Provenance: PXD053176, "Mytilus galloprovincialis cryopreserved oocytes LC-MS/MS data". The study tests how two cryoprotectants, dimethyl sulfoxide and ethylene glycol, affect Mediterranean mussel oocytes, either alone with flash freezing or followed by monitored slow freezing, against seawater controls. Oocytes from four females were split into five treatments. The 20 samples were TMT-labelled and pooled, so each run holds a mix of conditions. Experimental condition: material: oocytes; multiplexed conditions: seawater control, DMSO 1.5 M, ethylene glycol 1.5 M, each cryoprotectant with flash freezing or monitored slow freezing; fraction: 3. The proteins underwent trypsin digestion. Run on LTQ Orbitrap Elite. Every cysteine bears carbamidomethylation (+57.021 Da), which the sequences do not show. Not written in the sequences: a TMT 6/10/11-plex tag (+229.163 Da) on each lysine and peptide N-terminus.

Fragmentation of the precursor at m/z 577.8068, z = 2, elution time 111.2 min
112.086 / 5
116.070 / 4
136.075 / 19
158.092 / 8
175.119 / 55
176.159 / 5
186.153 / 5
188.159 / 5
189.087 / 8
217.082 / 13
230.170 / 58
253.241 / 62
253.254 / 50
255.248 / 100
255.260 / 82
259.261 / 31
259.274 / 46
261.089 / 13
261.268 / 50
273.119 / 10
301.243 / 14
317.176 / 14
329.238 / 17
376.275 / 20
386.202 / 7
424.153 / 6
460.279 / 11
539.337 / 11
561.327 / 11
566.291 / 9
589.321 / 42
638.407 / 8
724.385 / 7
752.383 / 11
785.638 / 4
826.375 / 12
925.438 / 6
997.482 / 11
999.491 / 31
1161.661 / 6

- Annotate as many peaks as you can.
  tag ion	230.170
y1	175.119
b3	589.321
imm Y	136.075
b1	329.238
a1	301.243
y6	826.375
a3	561.327
b4	752.383
b2	460.279
y2-NH3	273.119
y4	566.291
y1-NH3	158.092
a4	724.385
y3-NH3	386.202
internal MEY	424.153
imm R-NH3	112.086

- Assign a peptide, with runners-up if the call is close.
  VMEYLDR
How sure: near certain, 99%
Lower-ranked matches: none found

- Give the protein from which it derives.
  Serine hydroxymethyltransferase (MGAL_10B048734, A0A8B6GKD8), residues 424 to 430.

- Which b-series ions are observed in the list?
  b1, b2, b3 and b4.